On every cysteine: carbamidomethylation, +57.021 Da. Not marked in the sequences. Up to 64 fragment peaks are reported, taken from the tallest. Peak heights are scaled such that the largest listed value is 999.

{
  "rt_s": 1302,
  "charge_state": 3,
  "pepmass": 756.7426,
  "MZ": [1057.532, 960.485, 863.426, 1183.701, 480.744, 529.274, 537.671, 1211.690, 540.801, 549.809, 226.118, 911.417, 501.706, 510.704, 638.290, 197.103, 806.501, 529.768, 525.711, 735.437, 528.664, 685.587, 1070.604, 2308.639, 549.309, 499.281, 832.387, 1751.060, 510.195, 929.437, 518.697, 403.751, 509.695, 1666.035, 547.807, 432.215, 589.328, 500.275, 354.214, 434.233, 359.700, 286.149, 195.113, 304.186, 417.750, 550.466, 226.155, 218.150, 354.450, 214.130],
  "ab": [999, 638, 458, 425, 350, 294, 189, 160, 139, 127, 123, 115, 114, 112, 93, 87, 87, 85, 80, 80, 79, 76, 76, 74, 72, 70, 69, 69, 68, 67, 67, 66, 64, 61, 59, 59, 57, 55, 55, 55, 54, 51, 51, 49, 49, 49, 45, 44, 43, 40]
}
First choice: GRPKAPQVYTIPPPKEQM[+31.9898]AK
Confidence in the match: 85%
Modified residues: dioxidation on M18 | Molecular formula: C101H166N28O29S | Monoisotopic mass: 2267.2096 Da | Precursor error: -1.6 ppm | Matched intensity: 68% | Bond coverage: 11 of 19 | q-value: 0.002 | Precursor neutral mass: 2267.206 Da | Residues whose order the peaks leave open: G1-R2, P3-P6, P14-K15, E16-M18, A19-K20
Annotation:
y2: 218.150
y5: 638.290
y7: 863.426
y7²⁺: 432.215
y8: 960.485
y8²⁺: 480.744
y9: 1057.532
y9²⁺: 529.274
b2: 214.130
b6²⁺: 304.186
b7: 735.437
b8²⁺: 417.750
b9²⁺: 499.281
b10²⁺: 549.809
b11: 1211.690
b2-NH3: 197.103
b7-NH3²⁺: 359.700
b10-H2O²⁺: 540.801
a11: 1183.701
internal PP: 195.113
internal PQ: 226.118
internal PK: 226.155

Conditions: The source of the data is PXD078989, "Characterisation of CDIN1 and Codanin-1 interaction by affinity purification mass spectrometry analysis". The analysed material came from Homo sapiens. Sample conditions: strain: HUDEP-2. Proteins were subjected to digestion with trypsin. Spectra were recorded on Q Exactive using HCD fragmentation.